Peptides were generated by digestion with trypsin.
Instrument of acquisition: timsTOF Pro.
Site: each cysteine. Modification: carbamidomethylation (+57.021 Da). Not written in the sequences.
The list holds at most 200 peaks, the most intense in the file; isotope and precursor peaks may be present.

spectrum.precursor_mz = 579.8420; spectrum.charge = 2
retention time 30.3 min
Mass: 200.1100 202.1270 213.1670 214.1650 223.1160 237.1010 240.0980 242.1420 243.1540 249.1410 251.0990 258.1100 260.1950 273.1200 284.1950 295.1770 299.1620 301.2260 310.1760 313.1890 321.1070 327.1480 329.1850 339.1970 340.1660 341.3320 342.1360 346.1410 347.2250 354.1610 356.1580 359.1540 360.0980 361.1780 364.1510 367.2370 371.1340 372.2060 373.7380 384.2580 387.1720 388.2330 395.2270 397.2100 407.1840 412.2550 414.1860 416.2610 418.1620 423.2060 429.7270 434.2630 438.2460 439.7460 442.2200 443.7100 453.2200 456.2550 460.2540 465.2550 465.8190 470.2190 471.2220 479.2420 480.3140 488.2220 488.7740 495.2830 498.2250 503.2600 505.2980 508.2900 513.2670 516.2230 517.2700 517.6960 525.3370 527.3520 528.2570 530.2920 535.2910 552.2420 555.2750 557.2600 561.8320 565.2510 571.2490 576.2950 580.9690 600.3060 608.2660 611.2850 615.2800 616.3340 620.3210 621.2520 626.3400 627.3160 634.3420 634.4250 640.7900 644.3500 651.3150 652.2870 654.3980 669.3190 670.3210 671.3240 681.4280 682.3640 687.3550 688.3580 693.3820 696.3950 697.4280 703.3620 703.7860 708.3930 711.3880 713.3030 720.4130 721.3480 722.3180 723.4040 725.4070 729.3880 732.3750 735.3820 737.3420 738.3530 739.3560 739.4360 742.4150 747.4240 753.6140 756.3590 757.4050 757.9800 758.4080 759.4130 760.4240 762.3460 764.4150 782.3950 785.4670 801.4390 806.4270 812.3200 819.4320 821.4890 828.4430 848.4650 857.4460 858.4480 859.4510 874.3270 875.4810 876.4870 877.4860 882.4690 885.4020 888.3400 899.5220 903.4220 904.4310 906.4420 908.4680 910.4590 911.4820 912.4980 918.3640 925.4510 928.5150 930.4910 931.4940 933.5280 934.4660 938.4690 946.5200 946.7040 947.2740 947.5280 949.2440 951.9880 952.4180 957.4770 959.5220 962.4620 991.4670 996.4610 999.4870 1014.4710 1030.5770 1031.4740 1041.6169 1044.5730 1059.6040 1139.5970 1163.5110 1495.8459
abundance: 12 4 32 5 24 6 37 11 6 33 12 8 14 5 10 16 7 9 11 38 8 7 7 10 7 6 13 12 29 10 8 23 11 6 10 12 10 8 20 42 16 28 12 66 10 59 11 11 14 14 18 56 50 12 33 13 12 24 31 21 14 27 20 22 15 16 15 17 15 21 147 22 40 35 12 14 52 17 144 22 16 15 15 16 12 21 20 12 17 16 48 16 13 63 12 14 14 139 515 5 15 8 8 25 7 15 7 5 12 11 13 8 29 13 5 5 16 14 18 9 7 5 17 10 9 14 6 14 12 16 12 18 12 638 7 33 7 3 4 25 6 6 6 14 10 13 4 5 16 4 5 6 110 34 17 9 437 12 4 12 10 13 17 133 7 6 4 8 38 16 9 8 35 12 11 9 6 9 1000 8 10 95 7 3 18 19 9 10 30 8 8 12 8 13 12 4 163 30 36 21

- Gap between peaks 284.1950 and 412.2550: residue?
  The gap comes to 128.0600. The residue that fits is glutamine (Q), residue mass 128.0586.

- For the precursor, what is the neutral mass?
  Taking the proton mass 1.00728 off the m/z and then multiplying by 2 gives 1157.669 Da.

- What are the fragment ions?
  y2: 260.20
b3: 284.20
int LAQ: 313.19
y3: 347.23
a4: 384.26
b4-NH3: 395.23
b4: 412.26
y8-NH3++: 429.73
y4: 434.26
y8++: 438.25
y9-NH3++: 465.26
y5: 505.30
b5: 525.34
y6-H2O: 616.33
y6: 634.34
b7-NH3: 708.39
y7: 747.42
y8: 875.48
y8 iso1: 876.49
y8 iso2: 877.49
y9-H2O: 928.52
y9: 946.52
y9 iso1: 947.53
y10: 1059.60

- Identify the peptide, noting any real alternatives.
  VLAQIEASSLK 0.99
Likely co-fragmented peptide: EQFEVMSYK/2 at m/z 580.77, with b2 258.11, y2 310.18, y3 397.21, y5 627.32, y6 756.36, y7 903.42